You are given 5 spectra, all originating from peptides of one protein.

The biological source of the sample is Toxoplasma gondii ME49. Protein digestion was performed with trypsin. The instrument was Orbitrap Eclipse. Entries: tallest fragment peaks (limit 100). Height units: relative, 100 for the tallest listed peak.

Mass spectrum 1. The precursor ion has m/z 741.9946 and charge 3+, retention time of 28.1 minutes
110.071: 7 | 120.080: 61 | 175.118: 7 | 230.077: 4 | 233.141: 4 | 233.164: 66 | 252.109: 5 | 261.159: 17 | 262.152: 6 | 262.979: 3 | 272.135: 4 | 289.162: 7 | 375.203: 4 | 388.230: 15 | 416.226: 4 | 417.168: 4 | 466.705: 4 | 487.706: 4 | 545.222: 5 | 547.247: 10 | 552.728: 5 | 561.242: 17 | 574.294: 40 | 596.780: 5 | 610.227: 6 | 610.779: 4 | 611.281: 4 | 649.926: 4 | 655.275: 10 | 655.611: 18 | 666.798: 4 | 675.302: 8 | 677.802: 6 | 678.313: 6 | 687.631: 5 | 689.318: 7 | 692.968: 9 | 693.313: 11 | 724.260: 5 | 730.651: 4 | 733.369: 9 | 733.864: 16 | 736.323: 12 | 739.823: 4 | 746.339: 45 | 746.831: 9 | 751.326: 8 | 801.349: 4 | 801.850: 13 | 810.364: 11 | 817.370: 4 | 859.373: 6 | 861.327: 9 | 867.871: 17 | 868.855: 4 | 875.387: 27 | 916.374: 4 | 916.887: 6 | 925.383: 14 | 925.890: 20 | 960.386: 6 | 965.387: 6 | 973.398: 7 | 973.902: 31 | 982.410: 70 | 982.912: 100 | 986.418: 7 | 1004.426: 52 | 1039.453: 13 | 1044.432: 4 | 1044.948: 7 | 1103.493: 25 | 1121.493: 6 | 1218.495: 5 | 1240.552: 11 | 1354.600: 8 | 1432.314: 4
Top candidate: FLNDDQHNHVEEGDGEVGGR, 99%
Labelled peaks: 110.071 -> imm H, 120.080 -> imm F, 175.118 -> y(1), 230.077 -> int ND, 233.164 -> a(2), 252.109 -> int HN, 261.159 -> b(2), 272.135 -> y(3)-17, 289.162 -> y(3), 375.203 -> b(3), 388.230 -> y(4), 552.728 -> b(9)-17^2+, 561.242 -> b(9)^2+, 574.294 -> y(6), 610.779 -> b(10)^2+, 611.281 -> b(10)^2+ isotope, 655.275 -> y(18)^3+, 655.611 -> y(18)^3+ isotope, 675.302 -> b(11)^2+, 677.802 -> y(13)^2+, 689.318 -> y(7), 692.968 -> y(19)^3+, 736.323 -> precursor-17^3+, 739.823 -> b(12)^2+, 746.339 -> y(8), 801.349 -> y(15)-18^2+, 801.850 -> y(15)-17^2+, 810.364 -> y(15)^2+, 859.373 -> y(16)-17^2+, 867.871 -> y(16)^2+, 875.387 -> y(9), 916.374 -> y(17)-18^2+, 916.887 -> y(17)-17^2+, 925.383 -> y(17)^2+, 925.890 -> y(17)^2+ isotope, 973.398 -> y(18)-18^2+, 973.902 -> y(18)-17^2+, 982.410 -> y(18)^2+, 982.912 -> y(18)^2+ isotope, 986.418 -> y(10)-18, 1004.426 -> y(10), 1103.493 -> y(11), 1240.552 -> y(12), 1354.600 -> y(13)

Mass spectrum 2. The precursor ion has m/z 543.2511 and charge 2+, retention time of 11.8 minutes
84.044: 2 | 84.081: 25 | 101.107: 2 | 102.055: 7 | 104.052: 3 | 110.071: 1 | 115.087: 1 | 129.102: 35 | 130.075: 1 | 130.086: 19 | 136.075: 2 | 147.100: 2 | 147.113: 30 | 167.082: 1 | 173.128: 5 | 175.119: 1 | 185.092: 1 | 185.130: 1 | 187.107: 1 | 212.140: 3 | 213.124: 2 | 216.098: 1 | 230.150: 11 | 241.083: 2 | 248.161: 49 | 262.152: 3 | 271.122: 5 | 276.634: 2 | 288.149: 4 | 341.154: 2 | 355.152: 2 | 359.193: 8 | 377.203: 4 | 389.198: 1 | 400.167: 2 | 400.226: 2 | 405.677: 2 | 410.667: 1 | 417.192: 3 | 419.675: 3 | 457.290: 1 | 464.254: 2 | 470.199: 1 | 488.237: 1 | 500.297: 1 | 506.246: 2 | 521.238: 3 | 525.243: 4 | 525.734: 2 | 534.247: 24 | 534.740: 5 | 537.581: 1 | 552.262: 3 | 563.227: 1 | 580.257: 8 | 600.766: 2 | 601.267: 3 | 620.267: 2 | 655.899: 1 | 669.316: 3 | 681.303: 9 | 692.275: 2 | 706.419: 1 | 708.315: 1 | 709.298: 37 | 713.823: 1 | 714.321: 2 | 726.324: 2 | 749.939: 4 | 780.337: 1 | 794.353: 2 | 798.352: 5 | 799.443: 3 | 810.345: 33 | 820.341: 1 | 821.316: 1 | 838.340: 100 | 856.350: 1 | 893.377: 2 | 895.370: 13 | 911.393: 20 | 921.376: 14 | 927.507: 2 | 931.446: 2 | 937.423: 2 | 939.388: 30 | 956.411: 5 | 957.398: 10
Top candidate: MREYEETK, 99%
Labelled peaks: 84.044 -> imm E-18, 84.081 -> imm K-17, 101.107 -> imm K, 102.055 -> imm E, 104.052 -> imm M, 129.102 -> y(1)-18, 130.086 -> y(1)-17, 136.075 -> imm Y, 147.113 -> y(1), 230.150 -> y(2)-18, 248.161 -> y(2), 271.122 -> b(2)-17, 288.149 -> b(2), 355.152 -> b(5)^2+, 359.193 -> y(3)-18, 377.203 -> y(3), 389.198 -> a(3), 400.167 -> b(3)-17, 410.667 -> b(6)-18^2+, 417.192 -> b(3), 419.675 -> b(6)^2+, 470.199 -> b(7)^2+, 488.237 -> y(4)-18, 506.246 -> y(4), 534.247 -> precursor-18^2+, 534.740 -> precursor-17^2+, 552.262 -> a(4), 563.227 -> b(4)-17, 580.257 -> b(4), 669.316 -> y(5), 681.303 -> a(5), 692.275 -> b(5)-17, 709.298 -> b(5), 780.337 -> y(6)-18, 798.352 -> y(6), 810.345 -> a(6), 821.316 -> b(6)-17, 838.340 -> b(6), 911.393 -> a(7), 921.376 -> b(7)-18, 937.423 -> y(7)-17, 939.388 -> b(7)

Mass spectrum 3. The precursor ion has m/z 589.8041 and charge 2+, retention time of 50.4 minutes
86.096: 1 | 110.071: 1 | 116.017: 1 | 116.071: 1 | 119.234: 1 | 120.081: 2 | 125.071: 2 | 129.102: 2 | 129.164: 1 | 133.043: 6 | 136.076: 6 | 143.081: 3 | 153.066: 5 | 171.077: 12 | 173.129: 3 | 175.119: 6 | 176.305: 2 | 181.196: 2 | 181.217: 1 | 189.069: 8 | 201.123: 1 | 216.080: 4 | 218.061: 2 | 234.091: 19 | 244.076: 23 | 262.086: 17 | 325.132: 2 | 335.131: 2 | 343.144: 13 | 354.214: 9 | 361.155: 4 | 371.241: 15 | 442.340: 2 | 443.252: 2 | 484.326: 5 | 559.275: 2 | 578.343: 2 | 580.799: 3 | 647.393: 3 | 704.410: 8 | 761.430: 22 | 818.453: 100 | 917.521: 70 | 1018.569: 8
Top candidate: C(cam)TVGGGYLPVR, 99%
Labelled peaks: 86.096 -> imm L/I, 133.043 -> a(1), 136.076 -> imm Y, 173.129 -> int TV-28, 175.119 -> y(1), 201.123 -> int TV, 234.091 -> a(2), 244.076 -> b(2)-18, 262.086 -> b(2), 343.144 -> b(3)-18, 354.214 -> y(3)-17, 361.155 -> b(3), 371.241 -> y(3), 484.326 -> y(4), 580.799 -> precursor-18^2+, 647.393 -> y(5), 704.410 -> y(6), 761.430 -> y(7), 818.453 -> y(8), 917.521 -> y(9), 1018.569 -> y(10)

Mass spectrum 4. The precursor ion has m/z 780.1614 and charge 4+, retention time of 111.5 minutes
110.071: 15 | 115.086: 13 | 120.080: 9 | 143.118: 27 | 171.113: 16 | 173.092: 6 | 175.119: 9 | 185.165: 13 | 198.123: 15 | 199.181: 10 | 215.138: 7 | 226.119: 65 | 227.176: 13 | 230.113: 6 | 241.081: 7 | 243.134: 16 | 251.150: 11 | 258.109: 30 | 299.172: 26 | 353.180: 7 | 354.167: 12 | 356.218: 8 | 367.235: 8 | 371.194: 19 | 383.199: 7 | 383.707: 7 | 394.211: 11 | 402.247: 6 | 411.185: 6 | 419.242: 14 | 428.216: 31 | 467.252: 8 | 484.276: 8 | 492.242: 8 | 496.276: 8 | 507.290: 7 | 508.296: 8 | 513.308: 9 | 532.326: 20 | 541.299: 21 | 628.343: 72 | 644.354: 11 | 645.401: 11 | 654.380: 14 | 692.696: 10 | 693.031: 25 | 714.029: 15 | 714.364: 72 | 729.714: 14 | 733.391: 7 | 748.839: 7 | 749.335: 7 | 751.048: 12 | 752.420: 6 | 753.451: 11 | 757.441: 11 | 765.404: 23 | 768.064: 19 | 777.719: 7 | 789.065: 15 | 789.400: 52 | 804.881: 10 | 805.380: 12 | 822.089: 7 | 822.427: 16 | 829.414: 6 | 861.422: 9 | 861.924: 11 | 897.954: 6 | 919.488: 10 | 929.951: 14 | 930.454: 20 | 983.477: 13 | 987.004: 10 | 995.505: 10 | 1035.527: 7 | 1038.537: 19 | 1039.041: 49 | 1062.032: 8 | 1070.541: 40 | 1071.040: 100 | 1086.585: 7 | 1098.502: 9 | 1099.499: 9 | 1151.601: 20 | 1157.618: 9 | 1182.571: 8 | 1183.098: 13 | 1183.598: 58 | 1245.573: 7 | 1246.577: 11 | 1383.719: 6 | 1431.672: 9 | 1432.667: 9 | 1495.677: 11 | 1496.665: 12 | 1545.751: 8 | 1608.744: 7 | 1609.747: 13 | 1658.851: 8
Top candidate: GIQELLVPQPALHLLSYFDAM(ox)HPENLR, 99%
Labelled peaks: 110.071 -> imm H, 120.080 -> imm F, 143.118 -> a(2), 171.113 -> b(2), 175.119 -> y(1), 299.172 -> b(3), 353.180 -> int IQE-18, 356.218 -> int ELL, 371.194 -> int IQE, 394.211 -> int PQPA, 402.247 -> y(3), 411.185 -> b(4)-17, 419.242 -> int PALH, 428.216 -> b(4), 484.276 -> int IQEL, 492.242 -> y(8)^2+, 507.290 -> int PQPAL, 513.308 -> a(5), 532.326 -> int PALHL, 541.299 -> b(5), 628.343 -> y(5), 644.354 -> int PQPALH, 654.380 -> b(6), 714.029 -> y(18)^3+, 753.451 -> b(7), 765.404 -> y(6), 789.065 -> y(20)^3+, 804.881 -> y(13)^2+, 805.380 -> y(13)^2+ isotope, 822.089 -> y(21)^3+, 822.427 -> y(21)^3+ isotope, 861.422 -> y(14)^2+, 861.924 -> y(14)^2+ isotope, 897.954 -> y(15)-64^2+, 929.951 -> y(15)^2+, 930.454 -> y(15)^2+ isotope, 983.477 -> y(8), 1038.537 -> y(18)-64^2+, 1062.032 -> y(18)-17^2+, 1070.541 -> y(18)^2+, 1071.040 -> y(18)^2+ isotope, 1098.502 -> y(9), 1099.499 -> y(9) isotope, 1183.098 -> y(20)^2+, 1245.573 -> y(10), 1431.672 -> y(12)-64, 1432.667 -> y(12)-64 isotope, 1495.677 -> y(12), 1608.744 -> y(13), 1609.747 -> y(13) isotope

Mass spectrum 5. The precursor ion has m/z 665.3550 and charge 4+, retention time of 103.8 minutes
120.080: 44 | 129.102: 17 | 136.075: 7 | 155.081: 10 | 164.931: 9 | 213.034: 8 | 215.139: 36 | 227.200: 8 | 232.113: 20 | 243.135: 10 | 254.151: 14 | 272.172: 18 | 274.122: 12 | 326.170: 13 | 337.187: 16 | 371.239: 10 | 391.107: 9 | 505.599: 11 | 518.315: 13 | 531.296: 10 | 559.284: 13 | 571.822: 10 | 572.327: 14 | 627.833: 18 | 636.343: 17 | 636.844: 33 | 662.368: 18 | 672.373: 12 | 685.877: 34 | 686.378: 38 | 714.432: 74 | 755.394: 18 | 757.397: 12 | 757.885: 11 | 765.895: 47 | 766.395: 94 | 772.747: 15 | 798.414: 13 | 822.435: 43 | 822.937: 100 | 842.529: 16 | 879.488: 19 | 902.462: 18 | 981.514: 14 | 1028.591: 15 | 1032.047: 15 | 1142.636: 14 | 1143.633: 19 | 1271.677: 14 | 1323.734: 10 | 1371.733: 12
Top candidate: ELTPGVTGFILC(cam)VENGEKPVFVPR, 99%
Labelled peaks: 120.080 -> imm F, 155.081 -> int PG, 215.139 -> a(2), 243.135 -> b(2), 254.151 -> int PGV, 272.172 -> y(2), 274.122 -> int LC(cam), 326.170 -> b(3)-18, 371.239 -> y(3), 518.315 -> y(4), 571.822 -> y(10)^2+, 627.833 -> y(11)-17^2+, 636.343 -> y(11)^2+, 685.877 -> y(12)^2+, 686.378 -> y(12)^2+ isotope, 714.432 -> y(6), 755.394 -> b(8), 765.895 -> y(13)^2+, 822.435 -> y(14)^2+, 842.529 -> y(7), 902.462 -> b(9), 1028.591 -> y(9), 1142.636 -> y(10), 1143.633 -> y(10) isotope, 1271.677 -> y(11)

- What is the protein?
  Transmembrane protein (TGME49_258870, S8F787).

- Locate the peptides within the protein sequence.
  FLNDDQHNHVEEGDGEVGGR (226-245), CTVGGGYLPVR (513-523), ELTPGVTGFILCVENGEKPVFVPR (569-592), MREYEETK (706-713), GIQELLVPQPALHLLSYFDAMHPENLR (791-817).

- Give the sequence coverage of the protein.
  The protein has 916 residues and they cover 90 of them (10%).